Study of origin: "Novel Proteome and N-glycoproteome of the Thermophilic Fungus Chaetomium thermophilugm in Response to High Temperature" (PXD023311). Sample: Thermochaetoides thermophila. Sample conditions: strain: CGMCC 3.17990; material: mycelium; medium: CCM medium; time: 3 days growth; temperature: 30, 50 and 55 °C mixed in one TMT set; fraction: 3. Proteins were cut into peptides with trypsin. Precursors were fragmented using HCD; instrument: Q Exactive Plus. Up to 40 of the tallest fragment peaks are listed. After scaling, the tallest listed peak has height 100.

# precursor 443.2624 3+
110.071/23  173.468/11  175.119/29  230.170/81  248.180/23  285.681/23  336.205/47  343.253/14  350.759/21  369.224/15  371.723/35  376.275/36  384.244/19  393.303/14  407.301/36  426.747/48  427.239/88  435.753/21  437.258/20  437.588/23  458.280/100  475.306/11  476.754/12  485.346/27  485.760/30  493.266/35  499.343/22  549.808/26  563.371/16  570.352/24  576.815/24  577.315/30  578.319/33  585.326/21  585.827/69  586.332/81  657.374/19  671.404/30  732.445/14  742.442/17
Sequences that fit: {"[+229.1629]-LDQATH[+57.0215]K[+229.1629]": "90%"}
Modified residues: a TMT 6/10/11-plex tag on the N-terminus, carbamidomethylation on H6 and a TMT 6/10/11-plex tag on K7
Theoretical neutral mass: 1326.7661 Da
Mass error: -0.6 ppm
Share of listed intensity explained: 61%
Backbone bonds with an ion: 6 of 6
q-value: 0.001
From protein: Mitochondrial outer membrane protein porin (CTHT_0063120, G0SEB1)
Protein positions: 268-274
Observed mass: 1326.765 Da
Fragment ions: 376.275 (y1 +K[+229.1629]); 570.352 (y2 +H[+57.0215]); 285.681 (y2(2+)); 671.404 (y3 +T); 336.205 (y3(2+)); 742.442 (y4 +A); 371.723 (y4(2+)); 435.753 (y5(2+) +Q); 493.266 (y6(2+) +D); 343.253 (b1 +[+229.1629]-L); 458.280 (b2 +D); 586.332 (b3 +Q); 657.374 (b4 +A); 476.754 (b6(2+) +TH[+57.0215]); 426.747 (y5-H2O(2+)); 427.239 (y5-NH3(2+)); 437.258 (parent-H2O(3+)); 437.588 (parent-NH3(3+)); 110.071 (imm. H); 230.170 (whole tag)